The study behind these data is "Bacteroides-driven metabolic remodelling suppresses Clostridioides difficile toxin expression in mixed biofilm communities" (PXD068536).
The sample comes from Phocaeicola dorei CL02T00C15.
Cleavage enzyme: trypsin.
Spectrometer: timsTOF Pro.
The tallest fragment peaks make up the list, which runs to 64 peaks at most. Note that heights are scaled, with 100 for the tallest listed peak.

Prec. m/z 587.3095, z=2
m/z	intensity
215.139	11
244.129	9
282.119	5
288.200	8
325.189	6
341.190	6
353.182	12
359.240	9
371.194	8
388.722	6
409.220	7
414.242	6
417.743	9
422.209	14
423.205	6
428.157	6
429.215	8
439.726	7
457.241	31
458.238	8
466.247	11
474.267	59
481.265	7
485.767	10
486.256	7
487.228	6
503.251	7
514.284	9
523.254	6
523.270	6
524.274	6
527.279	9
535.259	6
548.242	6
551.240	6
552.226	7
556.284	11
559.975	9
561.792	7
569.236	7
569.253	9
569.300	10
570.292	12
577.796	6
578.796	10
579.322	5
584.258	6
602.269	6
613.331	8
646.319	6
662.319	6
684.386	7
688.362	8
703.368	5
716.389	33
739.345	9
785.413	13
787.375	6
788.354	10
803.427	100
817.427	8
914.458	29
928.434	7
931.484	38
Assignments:
- a2, 215.139
- y2, 288.200
- b3-H2O, 353.182
- y3, 359.240
- b3, 371.194
- y4-NH3, 457.241
- y8++, 466.247
- y4, 474.267
- b5-H2O, 569.253
- p-NH3++, 578.796
- y6, 716.389
- y7-H2O, 785.413
- y7, 803.427
- y8-NH3, 914.458
- y8, 931.484
Best match: ELQSELDALR
Estimated probability: 0.99
Formula: C49H84N14O19 | Theoretical neutral mass: 1172.6037 Da | Precursor error: +0.6 ppm | Explained intensity: 51% | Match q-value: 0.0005 | From protein: Pantothenate synthetase (panC, A0AAE4LQM5) | Position in protein: 9-18 | Order taken from the database: E1-L2, E5-L6, L9-R10